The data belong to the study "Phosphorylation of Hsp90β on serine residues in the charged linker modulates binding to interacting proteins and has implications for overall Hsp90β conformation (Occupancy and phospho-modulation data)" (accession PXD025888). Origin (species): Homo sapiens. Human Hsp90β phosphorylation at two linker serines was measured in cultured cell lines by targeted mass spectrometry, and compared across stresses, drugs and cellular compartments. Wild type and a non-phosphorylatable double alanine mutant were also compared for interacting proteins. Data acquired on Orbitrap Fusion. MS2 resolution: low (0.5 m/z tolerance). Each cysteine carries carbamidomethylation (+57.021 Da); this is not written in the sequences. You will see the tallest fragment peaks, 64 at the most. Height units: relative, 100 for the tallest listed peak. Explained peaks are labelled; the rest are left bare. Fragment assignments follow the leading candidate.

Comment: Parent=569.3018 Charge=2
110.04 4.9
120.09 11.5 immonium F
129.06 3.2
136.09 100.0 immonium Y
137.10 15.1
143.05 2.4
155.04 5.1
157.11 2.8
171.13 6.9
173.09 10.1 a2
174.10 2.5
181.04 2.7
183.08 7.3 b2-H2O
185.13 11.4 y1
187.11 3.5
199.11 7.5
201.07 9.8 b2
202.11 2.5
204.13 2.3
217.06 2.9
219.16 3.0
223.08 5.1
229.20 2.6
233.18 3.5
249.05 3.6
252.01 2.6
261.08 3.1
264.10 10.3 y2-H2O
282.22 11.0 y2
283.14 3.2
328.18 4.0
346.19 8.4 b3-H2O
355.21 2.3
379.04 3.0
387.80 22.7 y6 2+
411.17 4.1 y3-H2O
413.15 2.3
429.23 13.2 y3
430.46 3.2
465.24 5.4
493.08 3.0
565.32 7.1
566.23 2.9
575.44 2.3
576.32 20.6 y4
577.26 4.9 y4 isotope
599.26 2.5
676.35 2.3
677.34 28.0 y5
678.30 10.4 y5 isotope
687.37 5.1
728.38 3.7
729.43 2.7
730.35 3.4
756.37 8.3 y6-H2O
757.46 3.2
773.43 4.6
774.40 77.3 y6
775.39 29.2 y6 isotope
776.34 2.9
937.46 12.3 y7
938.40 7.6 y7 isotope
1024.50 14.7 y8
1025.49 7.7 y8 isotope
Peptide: LSYPTFFPR(+10.01), probability 99%
Modified residues: a heavy SILAC label on R9
Elemental formula: C50[13C]6H78N8[15N]4O13
Calculated monoisotopic mass: 1136.5894 Da
Explained intensity: 74%
Cleavages seen: 8 of 8
From protein: Helicase-like transcription factor (HLTF, Q14527)
Protein positions: 28-36
Taxon: Homo sapiens
Order not fixed by the main ion series: none